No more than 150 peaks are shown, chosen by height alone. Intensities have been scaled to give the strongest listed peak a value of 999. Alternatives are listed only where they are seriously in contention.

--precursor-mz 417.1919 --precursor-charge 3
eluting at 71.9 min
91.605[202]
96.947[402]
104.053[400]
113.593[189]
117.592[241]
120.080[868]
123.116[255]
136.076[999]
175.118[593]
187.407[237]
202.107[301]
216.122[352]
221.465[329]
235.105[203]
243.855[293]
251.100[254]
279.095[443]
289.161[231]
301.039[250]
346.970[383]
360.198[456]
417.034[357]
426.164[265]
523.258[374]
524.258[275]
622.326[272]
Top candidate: DYFAMVYANR (99%)
PTMs: none | Elemental formula: C57H80N14O16S | Bonds covered: 7 of 9
Peak identities:
175.118,y(1)
289.161,y(2)
360.198,y(3)
523.258,y(4)
622.326,y(5)
279.095,b(2)
426.164,b(3)
251.100,a(2)
235.105,internal-YA
104.053,M immonium
120.080,F immonium
136.076,Y immonium

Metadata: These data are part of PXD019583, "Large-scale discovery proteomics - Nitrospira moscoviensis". Sample origin: Nitrospira moscoviensis. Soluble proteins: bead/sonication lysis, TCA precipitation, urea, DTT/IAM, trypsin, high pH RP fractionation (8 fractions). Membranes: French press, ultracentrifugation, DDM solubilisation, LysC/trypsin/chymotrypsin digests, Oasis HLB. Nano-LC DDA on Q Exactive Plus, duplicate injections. Protein digestion was performed with trypsin.